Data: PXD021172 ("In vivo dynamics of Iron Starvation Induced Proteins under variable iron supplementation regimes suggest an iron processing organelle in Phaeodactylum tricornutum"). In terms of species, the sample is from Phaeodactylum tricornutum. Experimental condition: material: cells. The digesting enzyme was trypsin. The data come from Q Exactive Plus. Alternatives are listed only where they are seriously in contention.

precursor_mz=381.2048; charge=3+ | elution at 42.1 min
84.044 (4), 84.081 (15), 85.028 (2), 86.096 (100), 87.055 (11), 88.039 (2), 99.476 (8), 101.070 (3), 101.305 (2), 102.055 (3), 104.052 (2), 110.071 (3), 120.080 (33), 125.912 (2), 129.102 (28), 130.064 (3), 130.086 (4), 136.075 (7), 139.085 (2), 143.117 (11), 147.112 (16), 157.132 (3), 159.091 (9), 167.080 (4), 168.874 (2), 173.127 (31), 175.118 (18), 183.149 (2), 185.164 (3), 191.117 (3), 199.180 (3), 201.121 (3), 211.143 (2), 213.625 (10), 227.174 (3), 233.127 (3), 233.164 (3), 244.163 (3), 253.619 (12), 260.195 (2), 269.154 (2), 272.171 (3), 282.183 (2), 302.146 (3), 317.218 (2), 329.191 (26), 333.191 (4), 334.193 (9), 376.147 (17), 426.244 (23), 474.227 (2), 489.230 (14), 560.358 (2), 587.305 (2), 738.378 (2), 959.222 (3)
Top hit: LPYDLNPPGR
How sure: very strong
Elemental formula: C52H80N14O15 | Monoisotopic mass: 1140.5928 Da | Source protein: EF-hand domain-containing protein (PHATRDRAFT_54954, B7G8H4) | Organism: Phaeodactylum tricornutum | Residues whose order the peaks leave open: L1-P2, Y3-D4, L5-N6, P8-G9
Explained peaks:
imm(L/I): 86.096
imm(N): 87.055
imm(D): 88.039
imm(Y): 136.075
y1: 175.118
a2: 183.149
b2: 211.143
y4^2: 213.625
y3: 329.191
int PYD: 376.147
y4: 426.244
b4: 489.230